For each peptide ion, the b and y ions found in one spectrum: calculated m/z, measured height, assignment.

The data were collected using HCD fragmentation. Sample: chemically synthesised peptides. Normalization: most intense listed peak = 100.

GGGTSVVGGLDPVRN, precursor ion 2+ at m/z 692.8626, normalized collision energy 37
115.050 1 b2+
172.072 2 b3+
273.119 6 b4+
289.162 5 y2+
360.151 3 b5+
459.220 3 b6+
485.283 100 y4+
600.310 5 y5+
713.394 3 y6+
770.416 10 y7+
827.437 52 y8+
926.505 45 y9+
1025.574 9 y10+
1112.606 8 y11+

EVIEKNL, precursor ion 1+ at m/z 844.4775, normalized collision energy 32
229.118 100 b2+
342.202 45 b3+
374.240 70 y3+
471.245 29 b4+
503.282 45 y4+
599.340 20 b5+
616.366 27 y5+
713.383 23 b6+

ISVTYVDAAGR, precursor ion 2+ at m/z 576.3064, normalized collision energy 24
175.119 22 y1+
201.123 55 b2+
232.140 5 y2+
300.192 7 b3+
303.178 7 y3+
374.215 13 y4+
376.190 8 y7++
401.239 26 b4+
426.714 10 y8++
476.248 23 y9++
489.242 43 y5+
519.764 5 y10++
564.303 14 b5+
588.310 82 y6+
663.371 5 b6+
751.373 79 y7+
852.421 100 y8+
951.489 39 y9+
1038.521 37 y10+

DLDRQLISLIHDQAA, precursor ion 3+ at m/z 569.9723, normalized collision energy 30
161.092 18 y2+
229.118 11 b2+
314.656 10 b5++
344.145 5 b3+
371.198 20 b6++
500.246 7 b4+
541.237 18 y5+
628.305 41 b5+
654.321 11 y6+
710.383 20 b12++
741.389 100 b6+
767.405 11 y7+
774.412 53 b13++
809.931 28 b14++
854.437 62 y8+
941.505 11 b8+
1167.673 7 b10+

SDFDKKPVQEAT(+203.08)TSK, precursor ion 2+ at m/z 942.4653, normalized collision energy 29
203.066 1 b2+
335.193 1 y3+
465.162 3 b4+
593.257 2 b5+
721.352 7 b6+
841.436 100 y13++
1163.579 2 y9+
1681.864 6 y13+

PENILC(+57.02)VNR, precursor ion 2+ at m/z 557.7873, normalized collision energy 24
175.119 5 y1+
227.103 53 b2+
289.162 9 y2+
341.146 42 b3+
388.230 10 y3+
454.230 40 b4+
509.261 2 y8++
548.261 53 y4+
567.314 17 b5+
661.345 97 y5+
727.344 4 b6+
774.429 24 y6+
826.413 1 b7+
888.472 100 y7+
1017.515 30 y8+

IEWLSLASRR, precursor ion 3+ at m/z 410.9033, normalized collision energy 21
243.134 13 b2+
345.206 4 y6++
401.748 10 y7++
494.788 100 y8++
559.309 50 y9++

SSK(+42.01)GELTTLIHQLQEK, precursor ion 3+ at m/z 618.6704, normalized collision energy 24
147.113 2 y1+
175.071 7 b2+
276.155 1 y2+
345.177 7 b3+
391.711 3 y6++
402.198 1 b4+
448.253 2 y7++
504.795 1 y8++
517.298 2 y4+
531.241 1 b5+
555.319 4 y9++
605.843 9 y10++
645.357 3 y5+
662.385 14 y11++
726.906 10 y12++
755.417 100 y13++
782.416 8 y6+
840.470 35 y14++
883.986 2 y15++
895.500 4 y7+
1008.584 1 y8+
1109.631 1 y9+
1210.679 1 y10+